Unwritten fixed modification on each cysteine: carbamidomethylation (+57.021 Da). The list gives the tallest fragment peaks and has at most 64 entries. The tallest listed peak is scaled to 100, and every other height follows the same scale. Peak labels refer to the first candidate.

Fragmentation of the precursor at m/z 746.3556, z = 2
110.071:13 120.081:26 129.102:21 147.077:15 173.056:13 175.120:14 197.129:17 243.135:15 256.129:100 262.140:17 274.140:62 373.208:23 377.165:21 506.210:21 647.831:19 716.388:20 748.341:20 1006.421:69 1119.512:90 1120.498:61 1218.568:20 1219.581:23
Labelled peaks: 262.140 (y2), 377.165 (y3), 506.210 (y4), 748.341 (y6), 1006.421 (y8), 1119.512 (y9), 1218.568 (y10), 274.140 (b3), 373.208 (b4), 129.102 (y1-H2O), 256.129 (b3-H2O), 147.077 (a2), 243.135 (int(IE)), 1219.581 (y10 13C)
Best match: SSVVIEEIEEDDK (secure)
Mods: none
Formula: C62H102N14O28
Theoretical neutral mass: 1490.6988 Da
Bond coverage: 7 of 12
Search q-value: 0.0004
From protein: peptidylprolyl isomerase (SHCRBa_029_J02_R_160, A0A059PZV6)
Position in protein: 167-179
Precursor neutral mass: 1490.697 Da
Residues whose order the peaks leave open: S1-V3, I8-E9, D12-K13

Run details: Digestion protease: trypsin. The peptides were measured on Q Exactive.